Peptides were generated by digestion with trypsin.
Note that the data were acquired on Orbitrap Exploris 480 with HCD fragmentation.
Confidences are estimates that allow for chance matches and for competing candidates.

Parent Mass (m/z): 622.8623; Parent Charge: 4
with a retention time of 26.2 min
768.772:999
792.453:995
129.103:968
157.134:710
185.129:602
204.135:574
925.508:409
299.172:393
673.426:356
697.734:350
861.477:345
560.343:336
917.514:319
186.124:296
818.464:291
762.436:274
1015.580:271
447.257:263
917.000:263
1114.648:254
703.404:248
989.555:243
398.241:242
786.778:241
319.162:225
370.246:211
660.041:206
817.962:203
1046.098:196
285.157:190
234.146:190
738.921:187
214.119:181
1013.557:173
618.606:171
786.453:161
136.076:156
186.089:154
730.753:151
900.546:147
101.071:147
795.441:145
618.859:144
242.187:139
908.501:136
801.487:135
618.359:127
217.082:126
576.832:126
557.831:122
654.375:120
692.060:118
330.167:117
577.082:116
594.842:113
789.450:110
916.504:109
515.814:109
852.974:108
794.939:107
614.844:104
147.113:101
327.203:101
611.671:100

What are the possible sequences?
IANVLKQSGTAYKVDVQLLKDGK
Confidence: 99%
Next best: none

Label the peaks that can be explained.
  147.113 y1
  204.135 y2
  319.162 y3
  447.257 y4
  560.343 y5
  673.426 y6
  801.487 y7
  900.546 y8
  1015.580 y9
  1114.648 y10
  557.831 y10^2
  703.404 y12^2
  738.921 y13^2
  789.450 y14^2
  817.962 y15^2
  861.477 y16^2
  925.508 y17^2
  989.555 y18^2
  660.041 y18^3
  1046.098 y19^2
  697.734 y19^3
  730.753 y20^3
  768.772 y21^3
  576.832 y21^4
  792.453 y22^3
  185.129 b2
  299.172 b3
  398.241 b4
  794.939 b15^2
  908.501 b17^2
  762.436 b21^3
  129.103 y1-H2O
  186.124 y2-H2O
  916.504 y17-H2O^2
  917.000 y17-NH3^2
  614.844 b12-H2O^2
  157.134 a2
  370.246 a4
  618.359 prec-H2O^4
  618.606 prec-NH3^4
  186.089 internal AN
  214.119 internal NV
  242.187 internal LK
  285.157 internal ANV
  327.203 internal NVL
  101.071 Imm-Q
  136.076 Imm-Y
  577.082 y21^4 13C
  618.859 prec-NH3^4 13C
  795.441 b15^2 13C
  818.464 y15^2 13C